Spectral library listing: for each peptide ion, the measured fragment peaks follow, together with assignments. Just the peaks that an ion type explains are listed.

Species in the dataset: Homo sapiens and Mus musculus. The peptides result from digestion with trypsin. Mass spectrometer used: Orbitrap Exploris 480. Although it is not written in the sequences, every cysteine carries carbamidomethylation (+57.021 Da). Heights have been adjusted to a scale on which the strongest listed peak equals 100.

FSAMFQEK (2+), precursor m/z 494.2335
120.080|100.00 (Imm-F)
129.102|11.59 (y1-18)
147.112|3.49 (y1)
207.112|19.58 (a2)
217.096|11.08 (b2-18)
235.107|4.45 (b2)
240.097|3.02 (QE-18 internal)
258.108|3.57 (QE internal)
258.144|5.06 (y2-18)
276.133|7.64 (FQ internal)
276.155|5.16 (y2)
288.134|4.31 (b3-18)
290.116|3.51 (SAM internal)
306.144|1.43 (b3)
350.152|1.59 (AMF internal)
386.202|4.97 (y3-18)
387.186|7.41 (y3-17)
404.214|4.43 (y3)
405.176|2.84 (FQE internal)
407.175|2.31 (MFQ internal)
437.186|1.69 (b4)
551.281|11.81 (y4)
682.321|6.75 (y5)
753.358|9.79 (y6)
822.378|1.04 (y7-18)
840.389|11.53 (y7)
Estimated probability: 99%

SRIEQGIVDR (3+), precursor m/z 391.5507
158.092|17.91 (y1-17)
175.119|99.93 (y1)
195.112|19.14 (y3^2+)
227.113|20.65 (b2-17)
244.140|24.47 (b2)
273.119|15.16 (y2-17)
290.145|29.03 (y2)
357.224|10.54 (b3)
389.214|100.00 (y3)
458.271|12.17 (a4)
486.266|35.12 (b4)
502.298|13.15 (y4)
559.319|27.94 (y5)
643.352|20.08 (a6)
654.319|13.20 (b6-17)
671.347|47.17 (b6)
Estimated probability: 99%

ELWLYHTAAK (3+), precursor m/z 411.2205
129.102|23.10 (y1-18)
130.086|16.61 (y1-17)
136.075|24.95 (Imm-Y)
147.113|16.53 (y1)
159.091|100.00 (Imm-W)
215.139|23.43 (a2)
218.149|7.82 (y2)
225.123|3.93 (b2-18)
239.114|7.17 (HT internal)
255.148|12.76 (y5-18^2+)
264.150|15.36 (y5^2+)
272.175|16.75 (LW-28 internal)
289.187|6.19 (y3)
300.170|5.07 (LW internal)
301.129|11.61 (YH internal)
336.677|3.96 (y6-18^2+)
345.682|9.31 (y6^2+)
381.188|5.58 (HTAA internal)
390.235|18.35 (y4)
402.176|4.16 (YHT internal)
402.224|6.00 (y7^2+)
414.214|5.52 (LYH internal)
486.750|4.30 (y8-17^2+)
509.283|7.64 (y5-18)
527.293|18.41 (y5)
690.356|16.78 (y6)
803.440|6.82 (y7)
Estimated probability: 99%

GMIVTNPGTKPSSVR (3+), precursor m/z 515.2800
161.074|45.21 (a2)
175.118|39.65 (y1)
183.112|7.98 (VT-18 internal)
185.164|30.62 (IV-28 internal)
189.069|28.98 (b2)
201.123|9.52 (VT internal)
213.159|14.77 (IV internal)
216.097|12.82 (TN internal)
256.129|7.89 (PGT internal)
302.153|11.66 (b3)
384.223|6.85 (PGTK internal)
416.237|7.29 (y8^2+)
455.758|12.43 (y9-18^2+)
464.763|100.00 (y9^2+)
521.785|14.97 (y10^2+)
545.303|62.79 (y5)
572.308|26.27 (y11^2+)
621.843|23.60 (y12^2+)
673.398|10.83 (y6)
774.445|11.27 (y7)
831.467|17.31 (y8)
928.518|69.38 (y9)
1042.561|9.44 (y10)
1143.611|8.54 (y11)
Estimated probability: 99%